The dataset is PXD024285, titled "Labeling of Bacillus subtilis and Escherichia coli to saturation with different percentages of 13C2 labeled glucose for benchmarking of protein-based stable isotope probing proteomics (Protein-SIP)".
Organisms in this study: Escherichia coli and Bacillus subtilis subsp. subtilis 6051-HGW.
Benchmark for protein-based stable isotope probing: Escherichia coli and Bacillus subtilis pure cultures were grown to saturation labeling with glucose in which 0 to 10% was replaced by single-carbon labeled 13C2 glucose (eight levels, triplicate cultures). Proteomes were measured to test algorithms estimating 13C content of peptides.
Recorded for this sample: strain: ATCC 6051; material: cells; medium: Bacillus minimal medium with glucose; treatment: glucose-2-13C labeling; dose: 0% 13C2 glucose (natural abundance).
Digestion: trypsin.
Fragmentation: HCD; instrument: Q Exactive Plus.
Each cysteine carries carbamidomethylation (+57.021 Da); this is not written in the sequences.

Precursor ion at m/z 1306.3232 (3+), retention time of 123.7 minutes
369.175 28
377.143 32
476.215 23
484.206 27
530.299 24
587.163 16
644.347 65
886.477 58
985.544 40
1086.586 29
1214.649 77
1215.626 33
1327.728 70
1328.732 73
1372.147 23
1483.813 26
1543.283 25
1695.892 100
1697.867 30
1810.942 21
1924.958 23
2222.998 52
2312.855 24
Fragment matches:
* 530.30 = y6
* 644.35 = y7
* 886.48 = y9
* 985.54 = y10
* 1086.59 = y11
* 1214.65 = y12
* 1327.73 = y13
* 1483.81 = y15
* 1695.89 = y17
* 1810.94 = y18
* 377.14 = b3
* 476.22 = b4
* 369.18 = internal-PDGV
* 1328.73 = y13 isotope
Peptide matches:
1. NFDVLDEETGLADRGTFIIDPDGVIQTVEINAGGIGR | 90%
Chemical formula: C170H270N46O60 | Calculated monoisotopic mass: 3915.9490 Da | Error: -0.3 ppm | Explained intensity: 72% | Backbone bonds with an ion: 12 of 36 | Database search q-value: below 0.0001 | Protein's organism: Bacillus subtilis